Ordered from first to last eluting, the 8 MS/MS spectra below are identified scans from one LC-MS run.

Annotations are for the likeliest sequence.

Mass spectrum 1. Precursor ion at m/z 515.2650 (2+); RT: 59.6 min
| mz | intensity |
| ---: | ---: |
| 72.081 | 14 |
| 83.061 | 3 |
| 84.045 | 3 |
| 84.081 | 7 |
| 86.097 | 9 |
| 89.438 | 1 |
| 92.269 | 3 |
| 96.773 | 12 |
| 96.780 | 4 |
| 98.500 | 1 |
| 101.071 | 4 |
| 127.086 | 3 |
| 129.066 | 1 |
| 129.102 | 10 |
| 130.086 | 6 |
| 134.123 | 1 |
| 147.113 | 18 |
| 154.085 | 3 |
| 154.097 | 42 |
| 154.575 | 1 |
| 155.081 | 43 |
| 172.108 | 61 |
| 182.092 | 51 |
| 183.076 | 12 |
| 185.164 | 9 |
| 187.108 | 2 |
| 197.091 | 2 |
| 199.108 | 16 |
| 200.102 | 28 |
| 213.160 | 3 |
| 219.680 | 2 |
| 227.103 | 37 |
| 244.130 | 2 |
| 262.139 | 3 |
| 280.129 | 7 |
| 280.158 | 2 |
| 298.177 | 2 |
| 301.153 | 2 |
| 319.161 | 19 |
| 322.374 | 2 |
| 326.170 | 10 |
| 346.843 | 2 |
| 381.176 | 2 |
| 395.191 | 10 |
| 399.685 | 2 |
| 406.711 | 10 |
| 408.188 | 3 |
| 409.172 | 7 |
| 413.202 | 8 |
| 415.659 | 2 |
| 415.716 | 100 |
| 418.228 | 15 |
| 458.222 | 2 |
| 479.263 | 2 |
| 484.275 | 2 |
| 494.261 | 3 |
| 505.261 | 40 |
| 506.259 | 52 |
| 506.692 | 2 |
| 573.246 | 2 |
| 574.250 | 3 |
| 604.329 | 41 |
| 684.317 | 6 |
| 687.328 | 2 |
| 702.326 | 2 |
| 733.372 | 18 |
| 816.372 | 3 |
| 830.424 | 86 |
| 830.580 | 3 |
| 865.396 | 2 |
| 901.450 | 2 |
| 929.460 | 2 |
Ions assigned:
y1: 147.113
y2: 262.139
y3: 319.161
y4: 418.228
y5: 505.261
y6: 604.329
y7: 733.372
y8: 830.424
y8++: 415.716
b2: 200.102
y1-H2O: 129.102
y1-NH3: 130.086
y2-H2O: 244.130
y3-H2O: 301.153
y8-H2O++: 406.711
b2-H2O: 182.092
b2-NH3: 183.076
b3-NH3: 280.129
b4-H2O: 408.188
b4-NH3: 409.172
b9-H2O: 865.396
a1: 101.071
a2: 172.108
parent-H2O++: 506.259
int(VS): 187.108
int(PE-CO): 199.108
int(PE): 227.103
int(PEV): 326.170
int(PEVS): 413.202
V immonium: 72.081
E-H2O immonium: 84.045
K-NH3 immonium: 84.081
Best match: QAPEVSVGDK
ID confidence: 99%
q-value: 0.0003 | Precursor neutral mass: 1028.515 Da | Order taken from the database: Q1-A2

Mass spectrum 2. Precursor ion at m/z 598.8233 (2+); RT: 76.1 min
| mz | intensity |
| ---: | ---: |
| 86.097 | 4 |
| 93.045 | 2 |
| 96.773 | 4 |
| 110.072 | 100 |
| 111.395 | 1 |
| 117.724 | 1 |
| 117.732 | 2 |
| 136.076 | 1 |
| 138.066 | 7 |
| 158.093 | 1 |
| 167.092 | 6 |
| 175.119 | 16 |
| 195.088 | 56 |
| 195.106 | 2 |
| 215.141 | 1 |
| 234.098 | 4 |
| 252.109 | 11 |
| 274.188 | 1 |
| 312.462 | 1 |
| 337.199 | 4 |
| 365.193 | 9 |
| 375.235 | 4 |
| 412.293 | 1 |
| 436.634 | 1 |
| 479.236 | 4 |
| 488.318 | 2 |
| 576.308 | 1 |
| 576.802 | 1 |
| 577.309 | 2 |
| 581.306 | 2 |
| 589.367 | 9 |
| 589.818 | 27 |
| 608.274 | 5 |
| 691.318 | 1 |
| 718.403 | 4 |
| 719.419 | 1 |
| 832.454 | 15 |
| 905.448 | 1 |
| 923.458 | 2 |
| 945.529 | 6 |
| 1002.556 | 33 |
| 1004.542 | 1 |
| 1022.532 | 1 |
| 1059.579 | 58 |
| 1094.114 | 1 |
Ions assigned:
y1: 175.119
y2: 274.188
y3: 375.235
y4: 488.318
y5: 589.367
y6: 718.403
y7: 832.454
y8: 945.529
y9: 1002.556
y10: 1059.579
b2: 195.088
b3: 252.109
b4: 365.193
b5: 479.236
b6: 608.274
b9: 923.458
b10: 1022.532
y1-NH3: 158.093
b3-H2O: 234.098
b7-H2O: 691.318
b9-H2O: 905.448
a2: 167.092
a4: 337.199
parent-H2O++: 589.818
int(TI): 215.141
L/I immonium: 86.097
H immonium: 110.072
Best match: HGGLNETITVR
ID confidence: 99%
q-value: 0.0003 | Precursor neutral mass: 1195.632 Da | Order taken from the database: none

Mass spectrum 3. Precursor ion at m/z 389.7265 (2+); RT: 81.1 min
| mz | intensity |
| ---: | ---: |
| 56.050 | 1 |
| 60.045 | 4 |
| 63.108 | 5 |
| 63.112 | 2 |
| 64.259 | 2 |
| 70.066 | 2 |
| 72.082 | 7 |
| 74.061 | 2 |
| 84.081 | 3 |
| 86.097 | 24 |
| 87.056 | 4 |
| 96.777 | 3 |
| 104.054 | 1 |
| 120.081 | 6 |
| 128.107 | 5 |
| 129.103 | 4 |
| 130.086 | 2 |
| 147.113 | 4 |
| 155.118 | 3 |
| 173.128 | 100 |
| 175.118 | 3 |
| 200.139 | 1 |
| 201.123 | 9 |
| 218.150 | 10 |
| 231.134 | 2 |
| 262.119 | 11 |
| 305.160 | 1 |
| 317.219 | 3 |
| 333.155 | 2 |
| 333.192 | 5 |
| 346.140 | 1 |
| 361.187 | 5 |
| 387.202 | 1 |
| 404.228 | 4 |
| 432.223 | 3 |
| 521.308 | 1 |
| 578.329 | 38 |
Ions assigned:
y1: 147.113
y2: 218.150
y3: 317.219
y5: 521.308
y6: 578.329
b2: 201.123
y1-H2O: 129.103
y1-NH3: 130.086
y2-H2O: 200.139
a1: 60.045
a2: 173.128
int(GGF): 262.119
int(GGFV): 361.187
V immonium: 72.082
K-NH3 immonium: 84.081
L/I immonium: 86.097
F immonium: 120.081
Best match: SIGGFVAK
ID confidence: 99%
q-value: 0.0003 | Precursor neutral mass: 777.438 Da | Order taken from the database: S1-I2, G4-F5

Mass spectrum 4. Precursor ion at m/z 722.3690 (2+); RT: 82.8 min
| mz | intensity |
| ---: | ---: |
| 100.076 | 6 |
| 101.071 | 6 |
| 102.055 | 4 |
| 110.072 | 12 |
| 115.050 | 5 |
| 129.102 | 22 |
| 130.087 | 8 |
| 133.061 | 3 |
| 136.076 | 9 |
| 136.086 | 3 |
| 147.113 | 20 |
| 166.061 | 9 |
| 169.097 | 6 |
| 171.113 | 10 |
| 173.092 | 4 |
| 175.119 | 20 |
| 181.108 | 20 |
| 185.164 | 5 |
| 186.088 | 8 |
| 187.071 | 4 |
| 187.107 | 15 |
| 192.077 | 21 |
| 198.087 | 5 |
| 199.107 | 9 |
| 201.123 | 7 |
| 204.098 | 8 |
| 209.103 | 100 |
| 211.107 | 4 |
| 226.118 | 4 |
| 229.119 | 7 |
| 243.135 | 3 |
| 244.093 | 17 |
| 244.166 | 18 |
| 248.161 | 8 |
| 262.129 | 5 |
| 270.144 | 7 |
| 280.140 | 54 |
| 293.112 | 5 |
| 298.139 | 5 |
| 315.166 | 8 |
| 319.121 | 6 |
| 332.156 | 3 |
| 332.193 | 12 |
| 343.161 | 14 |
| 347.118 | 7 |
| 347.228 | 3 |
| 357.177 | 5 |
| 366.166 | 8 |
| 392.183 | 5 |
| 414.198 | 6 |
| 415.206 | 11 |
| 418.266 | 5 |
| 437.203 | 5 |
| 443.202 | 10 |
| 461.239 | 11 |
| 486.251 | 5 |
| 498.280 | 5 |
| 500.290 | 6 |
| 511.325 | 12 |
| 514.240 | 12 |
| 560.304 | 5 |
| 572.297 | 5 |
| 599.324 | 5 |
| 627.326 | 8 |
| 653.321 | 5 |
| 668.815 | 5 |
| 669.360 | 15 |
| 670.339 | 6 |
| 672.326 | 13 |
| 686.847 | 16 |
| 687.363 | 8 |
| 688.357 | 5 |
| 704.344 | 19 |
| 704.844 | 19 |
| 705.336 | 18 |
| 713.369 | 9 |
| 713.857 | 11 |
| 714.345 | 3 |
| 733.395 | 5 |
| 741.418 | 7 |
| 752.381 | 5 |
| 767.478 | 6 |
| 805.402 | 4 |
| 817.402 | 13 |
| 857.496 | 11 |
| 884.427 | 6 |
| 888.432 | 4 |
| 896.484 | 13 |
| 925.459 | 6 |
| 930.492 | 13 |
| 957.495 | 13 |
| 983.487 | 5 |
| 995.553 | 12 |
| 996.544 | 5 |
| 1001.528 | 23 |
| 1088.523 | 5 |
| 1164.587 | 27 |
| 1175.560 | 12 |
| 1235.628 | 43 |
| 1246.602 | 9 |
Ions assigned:
y1: 147.113
y3: 332.193
y4: 461.239
y5: 560.304
y6: 688.357
y7: 817.402
y8: 930.492
y9: 1001.528
y10: 1164.587
y11: 1235.628
y12++: 686.847
b2: 209.103
b3: 280.140
b4: 443.202
b5: 514.240
b6: 627.326
b8: 884.427
b9: 983.487
y1-H2O: 129.102
y1-NH3: 130.087
y3-NH3: 315.166
b3-H2O: 262.129
a2: 181.108
a4: 415.206
a5: 486.251
a6: 599.324
parent-NH3++: 713.857
int(GQ): 186.088
int(EG): 187.071
int(VE-CO): 201.123
int(VE-H2O): 211.107
int(VE): 229.119
int(LE): 243.135
int(EQV): 357.177
int(QVEG): 414.198
Q immonium: 101.071
E immonium: 102.055
H immonium: 110.072
Y immonium: 136.076
Best match: AHAYALEQVEGQK
ID confidence: 99%
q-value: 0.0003 | Precursor neutral mass: 1442.723 Da | Order taken from the database: G11-Q12

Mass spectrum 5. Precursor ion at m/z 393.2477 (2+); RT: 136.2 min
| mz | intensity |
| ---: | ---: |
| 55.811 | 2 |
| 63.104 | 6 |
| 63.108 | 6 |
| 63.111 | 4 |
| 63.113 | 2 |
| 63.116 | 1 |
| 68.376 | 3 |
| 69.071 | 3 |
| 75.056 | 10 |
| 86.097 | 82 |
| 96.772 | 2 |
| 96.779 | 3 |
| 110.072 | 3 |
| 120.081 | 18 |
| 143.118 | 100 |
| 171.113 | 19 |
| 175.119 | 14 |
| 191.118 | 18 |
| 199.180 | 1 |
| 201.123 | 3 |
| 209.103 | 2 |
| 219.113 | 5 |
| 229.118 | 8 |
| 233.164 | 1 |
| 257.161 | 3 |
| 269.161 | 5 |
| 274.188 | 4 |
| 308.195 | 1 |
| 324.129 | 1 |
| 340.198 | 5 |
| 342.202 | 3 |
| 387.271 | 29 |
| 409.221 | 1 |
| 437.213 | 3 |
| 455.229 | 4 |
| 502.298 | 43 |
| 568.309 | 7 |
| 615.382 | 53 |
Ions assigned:
y1: 175.119
y2: 274.188
y3: 387.271
y4: 502.298
y5: 615.382
y5++: 308.195
b2: 171.113
y2-NH3: 257.161
a2: 143.118
int(ID-CO): 201.123
int(ID): 229.118
int(IID): 342.202
L/I immonium: 86.097
Best match: GIIDLVR
ID confidence: 98%
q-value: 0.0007 | Precursor neutral mass: 784.481 Da | Order taken from the database: G1-I2

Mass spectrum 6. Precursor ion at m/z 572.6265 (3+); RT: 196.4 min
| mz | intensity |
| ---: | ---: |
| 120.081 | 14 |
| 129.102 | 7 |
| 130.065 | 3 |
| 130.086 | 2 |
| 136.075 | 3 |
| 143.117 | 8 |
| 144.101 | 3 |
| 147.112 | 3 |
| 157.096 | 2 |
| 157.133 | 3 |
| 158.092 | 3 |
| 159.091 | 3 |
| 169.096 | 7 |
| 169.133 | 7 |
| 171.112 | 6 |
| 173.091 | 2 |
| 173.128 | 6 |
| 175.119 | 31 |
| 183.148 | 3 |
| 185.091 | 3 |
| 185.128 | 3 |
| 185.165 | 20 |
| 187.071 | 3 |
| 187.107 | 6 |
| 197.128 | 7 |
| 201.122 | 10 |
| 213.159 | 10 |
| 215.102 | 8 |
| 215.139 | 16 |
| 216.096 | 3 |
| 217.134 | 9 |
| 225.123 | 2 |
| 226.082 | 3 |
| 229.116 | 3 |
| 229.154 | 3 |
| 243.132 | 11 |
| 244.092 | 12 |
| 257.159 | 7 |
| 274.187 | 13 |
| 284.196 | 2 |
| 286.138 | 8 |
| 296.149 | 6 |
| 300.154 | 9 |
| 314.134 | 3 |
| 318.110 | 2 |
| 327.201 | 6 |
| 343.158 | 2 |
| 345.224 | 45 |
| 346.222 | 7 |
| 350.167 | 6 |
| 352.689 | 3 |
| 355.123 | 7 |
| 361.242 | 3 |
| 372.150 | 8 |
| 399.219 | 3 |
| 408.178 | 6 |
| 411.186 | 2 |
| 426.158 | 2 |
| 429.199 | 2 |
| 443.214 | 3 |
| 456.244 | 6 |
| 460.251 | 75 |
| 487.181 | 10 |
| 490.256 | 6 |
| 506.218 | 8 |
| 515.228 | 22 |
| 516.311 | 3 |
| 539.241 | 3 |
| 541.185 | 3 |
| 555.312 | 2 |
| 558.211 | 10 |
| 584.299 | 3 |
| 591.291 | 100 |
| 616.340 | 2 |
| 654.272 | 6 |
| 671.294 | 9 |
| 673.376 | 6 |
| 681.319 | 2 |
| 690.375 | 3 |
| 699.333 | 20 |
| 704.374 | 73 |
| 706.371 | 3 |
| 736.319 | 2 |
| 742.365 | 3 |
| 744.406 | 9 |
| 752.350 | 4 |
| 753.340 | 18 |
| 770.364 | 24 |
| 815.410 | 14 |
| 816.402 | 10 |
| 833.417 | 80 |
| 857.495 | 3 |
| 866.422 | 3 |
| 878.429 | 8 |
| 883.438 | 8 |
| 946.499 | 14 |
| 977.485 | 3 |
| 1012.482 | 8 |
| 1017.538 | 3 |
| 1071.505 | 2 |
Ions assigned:
y1: 175.119
y6: 704.374
y6++: 352.689
y7: 833.417
y8: 946.499
y9: 1017.538
y13++: 752.350
b2: 213.159
b3: 327.201
b4: 456.244
b5: 584.299
b6: 699.333
b7: 770.364
b8: 883.438
b9: 1012.482
y1-NH3: 158.092
y7-H2O: 815.410
y7-NH3: 816.402
b6-H2O: 681.319
b7-NH3: 753.340
b8-NH3: 866.422
a2: 185.165
a7: 742.365
int(DAI): 300.154
int(MDA): 318.110
int(VNE): 343.158
int(NEQ): 372.150
int(DAIE): 429.199
int(NEQD): 487.181
Best match: LVNEQDAIEVMDALR
ID confidence: 99%
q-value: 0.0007 | Precursor neutral mass: 1714.858 Da | Order taken from the database: L1-V2, V10-L14

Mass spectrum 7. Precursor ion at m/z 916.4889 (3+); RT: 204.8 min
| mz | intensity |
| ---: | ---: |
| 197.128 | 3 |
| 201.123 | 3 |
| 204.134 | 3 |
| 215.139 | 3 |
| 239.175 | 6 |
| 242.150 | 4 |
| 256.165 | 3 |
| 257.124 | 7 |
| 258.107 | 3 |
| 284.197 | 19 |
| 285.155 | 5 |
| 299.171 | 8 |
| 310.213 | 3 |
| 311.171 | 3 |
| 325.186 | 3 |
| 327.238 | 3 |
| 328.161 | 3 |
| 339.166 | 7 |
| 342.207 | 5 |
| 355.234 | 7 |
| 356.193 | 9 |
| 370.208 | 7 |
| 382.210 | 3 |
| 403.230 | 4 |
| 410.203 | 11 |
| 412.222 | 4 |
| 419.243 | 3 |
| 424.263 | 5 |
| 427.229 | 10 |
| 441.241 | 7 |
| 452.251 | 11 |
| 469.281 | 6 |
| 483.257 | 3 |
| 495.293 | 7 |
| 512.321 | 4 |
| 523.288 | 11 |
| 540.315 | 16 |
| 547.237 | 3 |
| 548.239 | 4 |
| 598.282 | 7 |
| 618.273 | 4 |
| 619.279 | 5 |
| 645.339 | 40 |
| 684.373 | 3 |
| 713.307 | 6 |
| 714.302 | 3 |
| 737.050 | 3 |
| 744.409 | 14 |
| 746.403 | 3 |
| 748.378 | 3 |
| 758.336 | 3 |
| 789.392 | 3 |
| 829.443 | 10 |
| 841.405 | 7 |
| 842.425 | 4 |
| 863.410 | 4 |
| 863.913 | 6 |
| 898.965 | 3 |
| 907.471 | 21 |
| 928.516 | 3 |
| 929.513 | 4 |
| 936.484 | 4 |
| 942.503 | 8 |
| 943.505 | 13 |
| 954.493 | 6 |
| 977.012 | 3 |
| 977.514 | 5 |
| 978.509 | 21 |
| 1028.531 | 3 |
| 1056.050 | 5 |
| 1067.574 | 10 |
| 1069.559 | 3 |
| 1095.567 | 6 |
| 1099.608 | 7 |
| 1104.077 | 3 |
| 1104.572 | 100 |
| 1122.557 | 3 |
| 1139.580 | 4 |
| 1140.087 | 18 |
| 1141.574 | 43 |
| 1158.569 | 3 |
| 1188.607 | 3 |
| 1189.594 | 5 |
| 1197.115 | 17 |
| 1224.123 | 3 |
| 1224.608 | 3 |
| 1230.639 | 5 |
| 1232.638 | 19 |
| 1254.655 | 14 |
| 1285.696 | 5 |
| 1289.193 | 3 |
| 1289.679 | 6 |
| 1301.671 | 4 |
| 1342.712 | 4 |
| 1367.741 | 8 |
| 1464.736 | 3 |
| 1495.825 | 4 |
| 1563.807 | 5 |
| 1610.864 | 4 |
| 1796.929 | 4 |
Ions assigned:
y6: 744.409
y7: 907.471
y8: 978.509
y9: 1141.574
y10: 1254.655
y11: 1367.741
y11++: 684.373
y12: 1495.825
y13: 1610.864
y15: 1796.929
y15++: 898.965
y17++: 977.012
y19++: 1056.050
y20++: 1104.572
y21++: 1140.087
y22++: 1197.115
y23++: 1232.638
b3: 284.197
b4: 355.234
b5: 469.281
b6: 540.315
y20-H2O++: 1095.567
y22-NH3++: 1188.607
y23-NH3++: 1224.123
b5-NH3: 452.251
b6-NH3: 523.288
a4: 327.238
a6: 512.321
int(AIA): 256.165
int(ANA): 257.124
int(IAN): 299.171
int(AIAN): 370.208
int(PGTGV): 412.222
int(PGTGVA): 483.257
y17++ isotope: 977.514
y23-NH3++ isotope: 1224.608
Best match: VAIANAPGTGVADDKLIYAYLPEMVR
ID confidence: 99%
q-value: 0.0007 | Precursor neutral mass: 2746.445 Da | Order taken from the database: V1-I3, G8-T9, G10-V11, A12-D13, L21-R26

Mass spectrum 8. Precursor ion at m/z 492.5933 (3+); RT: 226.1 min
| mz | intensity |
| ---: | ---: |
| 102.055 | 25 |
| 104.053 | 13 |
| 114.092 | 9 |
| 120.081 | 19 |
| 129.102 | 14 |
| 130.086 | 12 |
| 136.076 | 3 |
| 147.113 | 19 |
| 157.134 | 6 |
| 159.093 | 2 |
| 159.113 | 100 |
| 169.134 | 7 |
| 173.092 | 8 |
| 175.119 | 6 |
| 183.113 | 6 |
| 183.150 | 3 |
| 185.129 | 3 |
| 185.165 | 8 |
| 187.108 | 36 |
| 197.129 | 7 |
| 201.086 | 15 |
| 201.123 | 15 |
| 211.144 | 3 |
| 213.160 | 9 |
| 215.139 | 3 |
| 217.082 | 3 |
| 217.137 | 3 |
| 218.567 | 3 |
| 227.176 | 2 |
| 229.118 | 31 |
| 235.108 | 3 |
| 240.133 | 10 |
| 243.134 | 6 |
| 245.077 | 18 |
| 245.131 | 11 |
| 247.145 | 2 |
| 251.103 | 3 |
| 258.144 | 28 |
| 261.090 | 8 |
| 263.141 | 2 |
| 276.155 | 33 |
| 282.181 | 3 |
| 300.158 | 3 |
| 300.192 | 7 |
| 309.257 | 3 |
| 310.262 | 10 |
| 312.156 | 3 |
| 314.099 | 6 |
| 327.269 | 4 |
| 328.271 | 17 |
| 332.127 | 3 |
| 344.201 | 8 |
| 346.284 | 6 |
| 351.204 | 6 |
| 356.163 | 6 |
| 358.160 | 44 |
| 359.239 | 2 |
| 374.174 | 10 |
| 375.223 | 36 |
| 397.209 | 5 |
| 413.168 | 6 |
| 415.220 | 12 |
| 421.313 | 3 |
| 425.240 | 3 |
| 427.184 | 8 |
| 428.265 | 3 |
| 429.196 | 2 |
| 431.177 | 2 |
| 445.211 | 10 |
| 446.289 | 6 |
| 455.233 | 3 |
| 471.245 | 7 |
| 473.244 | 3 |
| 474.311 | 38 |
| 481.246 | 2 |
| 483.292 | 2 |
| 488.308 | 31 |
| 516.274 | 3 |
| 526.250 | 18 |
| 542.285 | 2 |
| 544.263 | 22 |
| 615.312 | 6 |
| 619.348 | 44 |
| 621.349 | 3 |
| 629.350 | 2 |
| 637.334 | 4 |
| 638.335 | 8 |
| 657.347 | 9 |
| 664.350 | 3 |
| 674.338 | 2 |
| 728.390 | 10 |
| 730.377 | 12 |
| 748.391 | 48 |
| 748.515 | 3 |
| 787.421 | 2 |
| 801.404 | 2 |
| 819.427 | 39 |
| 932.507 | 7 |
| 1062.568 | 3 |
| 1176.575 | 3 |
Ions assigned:
y1: 147.113
y2: 276.155
y3: 375.223
y4: 488.308
y5: 619.348
y6: 748.391
y7: 819.427
y8: 932.507
y10: 1176.575
b2: 187.108
b3: 300.192
b4: 415.220
b5: 544.263
b6: 657.347
y1-H2O: 129.102
y1-NH3: 130.086
y2-H2O: 258.144
y6-H2O: 730.377
b3-H2O: 282.181
b4-H2O: 397.209
b5-H2O: 526.250
a2: 159.113
a5: 516.274
a6: 629.350
int(LA-CO): 157.134
int(AE-CO): 173.092
int(LA): 185.129
int(VL-CO): 185.165
int(AE): 201.086
int(LD-CO): 201.123
int(VL): 213.160
int(EL-CO): 215.139
int(DE-CO): 217.082
int(ML-CO): 217.137
int(LD): 229.118
int(EL): 243.134
int(DE): 245.077
int(ML): 245.131
int(EM): 261.090
int(AEM): 332.127
int(MLV): 344.201
int(EML-H2O): 356.163
int(LDE): 358.160
int(EML): 374.174
int(DELA): 429.196
int(LAEM): 445.211
int(LDEL): 471.245
int(EMLV): 473.244
E immonium: 102.055
M immonium: 104.053
Best match: SVLDELAEMLVEK
ID confidence: 99%
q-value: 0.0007 | Precursor neutral mass: 1474.758 Da | Order taken from the database: S1-V2

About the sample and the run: Peptides were produced with trypsin as the protease. Acquisition details: instrument Q Exactive, fragmentation HCD.